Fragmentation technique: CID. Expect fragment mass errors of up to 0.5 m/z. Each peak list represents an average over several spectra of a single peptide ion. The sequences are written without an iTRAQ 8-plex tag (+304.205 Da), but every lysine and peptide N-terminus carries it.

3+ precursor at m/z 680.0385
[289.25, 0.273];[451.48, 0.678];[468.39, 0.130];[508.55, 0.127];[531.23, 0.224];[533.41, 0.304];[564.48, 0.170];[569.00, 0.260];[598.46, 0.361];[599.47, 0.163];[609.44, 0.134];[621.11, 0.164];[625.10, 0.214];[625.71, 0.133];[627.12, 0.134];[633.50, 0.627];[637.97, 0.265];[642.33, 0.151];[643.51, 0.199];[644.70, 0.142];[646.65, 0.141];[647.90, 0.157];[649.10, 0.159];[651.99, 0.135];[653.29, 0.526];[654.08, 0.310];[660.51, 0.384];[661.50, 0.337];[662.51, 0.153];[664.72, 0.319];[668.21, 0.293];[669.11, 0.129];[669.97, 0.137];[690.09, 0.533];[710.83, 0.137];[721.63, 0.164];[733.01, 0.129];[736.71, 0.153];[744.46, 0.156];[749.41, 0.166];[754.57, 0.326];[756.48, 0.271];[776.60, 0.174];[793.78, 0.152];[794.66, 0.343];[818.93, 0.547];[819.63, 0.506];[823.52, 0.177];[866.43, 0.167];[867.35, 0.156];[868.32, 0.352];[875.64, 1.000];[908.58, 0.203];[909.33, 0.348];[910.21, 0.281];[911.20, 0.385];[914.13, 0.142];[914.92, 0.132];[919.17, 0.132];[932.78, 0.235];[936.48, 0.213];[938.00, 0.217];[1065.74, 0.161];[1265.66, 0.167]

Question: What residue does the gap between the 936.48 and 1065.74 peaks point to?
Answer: The residue matching the gap of 129.26 is glutamate (E), residue mass 129.04.

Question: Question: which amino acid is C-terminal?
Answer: Arginine (R).

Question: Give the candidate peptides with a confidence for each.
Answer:
* YIELLEAEIEELNR	99%

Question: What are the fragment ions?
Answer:
- 875.64: b12(2+)
- 451.48: y7(2+)
- 633.50: b8(2+)
- 818.93: b11(2+)
- 690.09: b9(2+)
- 660.51: y5
- 754.57: b10(2+)
- 664.72: y11(2+)
- 289.25: y2
- 756.48: y6-NH3
- 569.00: b7(2+)
- 932.78: b13(2+)
- 531.23: y4
- 936.48: b5
- 908.58: a5
- 823.52: b4
- 866.43: b12-H2O(2+)
- 1265.66: b8
- 1065.74: b6
- 642.33: y5-H2O
- 468.39: b1

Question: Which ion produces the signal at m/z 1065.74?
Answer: What appears at m/z 1065.74 is b6, namely the first 6 residues (YIELLE), charge 1+.

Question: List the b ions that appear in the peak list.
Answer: b1, b4, b5, b6, b7, b8, b9, b10, b11, b12 and b13.